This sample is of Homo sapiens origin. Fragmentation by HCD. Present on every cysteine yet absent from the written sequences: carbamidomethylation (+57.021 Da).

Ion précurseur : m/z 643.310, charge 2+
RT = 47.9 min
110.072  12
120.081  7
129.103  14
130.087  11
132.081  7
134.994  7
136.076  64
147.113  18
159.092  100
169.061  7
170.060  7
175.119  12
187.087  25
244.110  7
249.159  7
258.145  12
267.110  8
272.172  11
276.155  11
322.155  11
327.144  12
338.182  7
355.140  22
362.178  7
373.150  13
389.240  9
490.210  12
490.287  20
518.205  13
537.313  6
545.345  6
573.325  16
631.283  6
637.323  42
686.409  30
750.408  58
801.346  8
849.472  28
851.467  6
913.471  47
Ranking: {"EGWYLM(ox)TLEK": "confident, 99%"}
Intensity explained: 76%
Species: Homo sapiens
Observed mass: 1284.605 Da
Annotation: 129.103 [y1-18]; 130.087 [y1-17]; 136.076 [imm(Y)]; 147.113 [y1]; 159.092 [imm(W)]; 169.061 [b2-18]; 244.110 [internal GW]; 258.145 [y2-18]; 276.155 [y2]; 355.140 [b3-18]; 373.150 [b3]; 389.240 [y3]; 490.287 [y4]; 518.205 [b4-18]; 573.325 [y5-64]; 631.283 [b5-18]; 637.323 [y5]; 686.409 [y6-64]; 750.408 [y6]; 849.472 [y7-64]; 913.471 [y7]